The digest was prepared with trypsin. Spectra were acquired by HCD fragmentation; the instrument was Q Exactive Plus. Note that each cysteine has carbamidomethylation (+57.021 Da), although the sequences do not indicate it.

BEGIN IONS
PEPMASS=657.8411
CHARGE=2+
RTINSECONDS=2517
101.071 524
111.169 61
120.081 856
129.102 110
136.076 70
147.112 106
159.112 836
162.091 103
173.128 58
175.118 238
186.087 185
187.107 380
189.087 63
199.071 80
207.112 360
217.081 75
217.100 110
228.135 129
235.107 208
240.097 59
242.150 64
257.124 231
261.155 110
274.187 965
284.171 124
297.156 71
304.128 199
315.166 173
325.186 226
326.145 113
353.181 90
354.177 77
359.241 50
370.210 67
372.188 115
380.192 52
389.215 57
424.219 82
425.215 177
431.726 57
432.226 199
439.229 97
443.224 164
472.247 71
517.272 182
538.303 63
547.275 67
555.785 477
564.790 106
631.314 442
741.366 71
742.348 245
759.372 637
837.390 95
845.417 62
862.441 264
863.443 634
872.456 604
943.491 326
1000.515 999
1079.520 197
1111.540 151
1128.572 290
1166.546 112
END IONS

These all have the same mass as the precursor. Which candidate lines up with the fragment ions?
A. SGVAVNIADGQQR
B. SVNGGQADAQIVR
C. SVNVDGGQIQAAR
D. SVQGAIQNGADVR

Option D. b and y ion matches: 3 for A, 5 for B, 4 for C and 17 for D.

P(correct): 0.99
Identified fragments: 101.071 [imm Q]; 159.112 [a2]; 175.118 [y1]; 186.087 [int(QG)]; 187.107 [b2]; 228.135 [int(VQ)]; 242.150 [int(IQ)]; 257.124 [int(QGA)]; 274.187 [y2]; 297.156 [b3-H2O]; 315.166 [b3]; 354.177 [b4-H2O]; 370.210 [int(QGAI)]; 372.188 [b4]; 380.192 [y7²⁺]; 389.215 [y3]; 425.215 [b5-H2O]; 443.224 [b5]; 472.247 [y9²⁺]; 517.272 [y5]; 555.785 [y11-H2O²⁺]; 564.790 [y11²⁺]; 631.314 [y6]; 741.366 [y7-H2O]; 742.348 [y7-NH3]; 759.372 [y7]; 872.456 [y8]; 943.491 [y9]; 1000.515 [y10]; 1111.540 [y11-NH3]; 1128.572 [y11]